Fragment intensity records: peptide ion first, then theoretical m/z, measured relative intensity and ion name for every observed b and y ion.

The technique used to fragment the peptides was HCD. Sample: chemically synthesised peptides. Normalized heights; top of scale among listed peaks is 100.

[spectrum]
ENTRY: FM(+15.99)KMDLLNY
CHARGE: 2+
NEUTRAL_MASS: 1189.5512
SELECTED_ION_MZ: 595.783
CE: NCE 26
      M/Z intensity       Ion
-----------------------------
  182.081        47        y1
  295.111        17        b2
  296.124       100        y2
  335.140         2      b5²⁺
  391.682         6      b6²⁺
  409.208        10        y3
  423.206         6        b3
  448.224        15      b7²⁺
  505.246        45      b8²⁺
  522.292         2        y4
  554.247         8        b4
  669.273        18        b5
  768.360         2        y6
  782.358        49        b6
  895.442        99        b7
  896.455        67        y7
 1009.485        26        b8
 1043.490        10        y8

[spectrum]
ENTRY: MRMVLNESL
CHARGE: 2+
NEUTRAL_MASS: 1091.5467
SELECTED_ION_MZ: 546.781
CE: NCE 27
      M/Z intensity       Ion
-----------------------------
  132.102        53        y1
  219.134        57        y2
  348.177         4        y3
  373.196        10      b6²⁺
  419.189         5        b3
  437.717        18      b7²⁺
  518.258        25        b4
  631.342        50        b5
  745.385        52        b6
  874.427       100        b7
  961.459        45        b8

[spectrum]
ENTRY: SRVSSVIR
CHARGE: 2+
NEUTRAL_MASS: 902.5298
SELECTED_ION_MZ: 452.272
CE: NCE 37
      M/Z intensity       Ion
-----------------------------
  175.119       100        y1
  244.140        15        b2
  288.203         7        y2
  343.209         3        b3
  387.271         6        y3
  408.756         4      y7²⁺
  430.241         2        b4
  474.303        18        y4
  517.273        34        b5
  561.336        71        y5
  616.341        71        b6
  660.404        75        y6

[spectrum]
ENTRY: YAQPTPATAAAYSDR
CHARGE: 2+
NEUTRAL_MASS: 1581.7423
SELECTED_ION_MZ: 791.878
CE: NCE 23
      M/Z intensity       Ion
-----------------------------
  175.119         1        y1
  235.108        12        b2
  290.146         1        y2
  363.166        59        b3
  377.178         4        y3
  377.180         4      y7²⁺
  460.219         2        b4
  511.749        10     y10²⁺
  540.241         5        y4
  561.267        12        b5
  562.273         4     y11²⁺
  610.799        37     y12²⁺
  658.320         1        b6
  674.828        35     y13²⁺
  682.315         5        y6
  710.347         3     y14²⁺
  729.357         2        b7
  753.353         5        y7
  830.404         1        b8
  854.400         5        y8
  901.441         1        b9
  925.437         1        y9
  972.479         1       b10
 1022.490        38       y10
 1043.516         2       b11
 1123.538         4       y11
 1206.579         1       b12
 1220.591       100       y12